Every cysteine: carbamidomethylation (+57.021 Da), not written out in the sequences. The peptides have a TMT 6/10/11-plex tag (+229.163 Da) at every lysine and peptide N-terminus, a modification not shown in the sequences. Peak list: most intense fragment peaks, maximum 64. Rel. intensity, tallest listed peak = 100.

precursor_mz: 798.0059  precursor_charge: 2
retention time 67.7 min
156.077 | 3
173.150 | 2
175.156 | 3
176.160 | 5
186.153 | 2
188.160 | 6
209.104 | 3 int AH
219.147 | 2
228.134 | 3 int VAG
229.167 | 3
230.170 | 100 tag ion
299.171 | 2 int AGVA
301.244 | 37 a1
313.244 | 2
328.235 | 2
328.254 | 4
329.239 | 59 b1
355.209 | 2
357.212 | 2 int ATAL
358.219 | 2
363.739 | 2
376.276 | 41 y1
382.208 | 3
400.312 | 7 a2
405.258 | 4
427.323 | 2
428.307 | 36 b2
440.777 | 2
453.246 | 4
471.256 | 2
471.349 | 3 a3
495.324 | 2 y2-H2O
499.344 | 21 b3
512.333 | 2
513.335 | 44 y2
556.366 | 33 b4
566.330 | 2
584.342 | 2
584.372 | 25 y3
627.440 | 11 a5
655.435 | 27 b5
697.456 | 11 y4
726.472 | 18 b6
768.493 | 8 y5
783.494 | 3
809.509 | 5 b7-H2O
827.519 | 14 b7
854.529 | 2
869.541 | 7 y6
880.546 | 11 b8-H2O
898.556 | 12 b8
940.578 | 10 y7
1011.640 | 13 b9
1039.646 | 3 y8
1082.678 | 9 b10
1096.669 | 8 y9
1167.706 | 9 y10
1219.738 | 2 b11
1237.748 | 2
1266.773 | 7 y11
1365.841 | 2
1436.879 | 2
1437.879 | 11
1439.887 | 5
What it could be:
- VVAGVATALAHK: 99%
Elemental formula: C67[13C]8H129N17[15N]2O18
Calculated mass: 1593.9972 Da
Precursor error: +0.0 ppm
Cleavages seen: 11 of 11
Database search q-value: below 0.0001
Measured neutral mass: 1593.997 Da

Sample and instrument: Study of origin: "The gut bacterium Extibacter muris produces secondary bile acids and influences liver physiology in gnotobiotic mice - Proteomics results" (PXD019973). The biological material was derived from Mus musculus. Sample details: material: liver. The sample was digested using trypsin. The instrument used was Q Exactive HF.